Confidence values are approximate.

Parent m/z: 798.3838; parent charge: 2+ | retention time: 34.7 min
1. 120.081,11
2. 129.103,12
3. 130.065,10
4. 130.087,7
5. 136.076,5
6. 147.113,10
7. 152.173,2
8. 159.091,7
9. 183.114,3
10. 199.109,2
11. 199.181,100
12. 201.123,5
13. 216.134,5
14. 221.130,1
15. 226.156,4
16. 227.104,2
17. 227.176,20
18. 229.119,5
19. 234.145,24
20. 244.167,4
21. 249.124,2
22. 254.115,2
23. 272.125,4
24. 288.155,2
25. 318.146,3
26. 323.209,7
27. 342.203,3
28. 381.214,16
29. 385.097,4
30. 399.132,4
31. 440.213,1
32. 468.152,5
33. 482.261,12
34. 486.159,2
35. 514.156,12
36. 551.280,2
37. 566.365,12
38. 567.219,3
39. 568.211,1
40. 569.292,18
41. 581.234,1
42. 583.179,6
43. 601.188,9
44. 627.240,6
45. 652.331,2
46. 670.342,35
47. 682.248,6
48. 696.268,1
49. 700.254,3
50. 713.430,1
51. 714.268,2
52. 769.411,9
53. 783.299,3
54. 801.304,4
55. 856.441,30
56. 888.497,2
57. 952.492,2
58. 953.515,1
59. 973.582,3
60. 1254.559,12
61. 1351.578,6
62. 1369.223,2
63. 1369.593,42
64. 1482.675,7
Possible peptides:
#1 LLDN(-nh3)WDSVTSTFSK [70%]
What each peak is:
120.081  imm F
129.103  y1-H2O
130.087  y1-NH3
147.113  y1
159.091  imm W
183.114  internal VT-H2O
199.181  a2
201.123  internal VT
216.134  y2-H2O
221.130  internal TF-CO
227.176  b2
229.119  internal LD
234.145  y2
249.124  internal TF
288.155  internal SVT
342.203  b3
381.214  y3
399.132  internal DN(-nh3)W
482.261  y4
514.156  internal DN(-nh3)WD
551.280  y5-H2O
569.292  y5
652.331  y6-H2O
670.342  y6
769.411  y7
856.441  y8
1254.559  y11
1351.578  y12-H2O
1369.593  y12
1482.675  y13

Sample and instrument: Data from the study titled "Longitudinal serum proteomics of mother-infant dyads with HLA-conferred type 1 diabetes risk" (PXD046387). Material from Homo sapiens was analysed. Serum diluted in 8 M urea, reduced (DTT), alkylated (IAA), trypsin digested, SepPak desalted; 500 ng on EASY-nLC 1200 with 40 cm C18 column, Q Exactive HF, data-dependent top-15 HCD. Sample details: material: serum; clinical group: HLA-conferred type 1 diabetes risk. Digestion enzyme: trypsin. MS instrument: Q Exactive HF | fragmentation: HCD.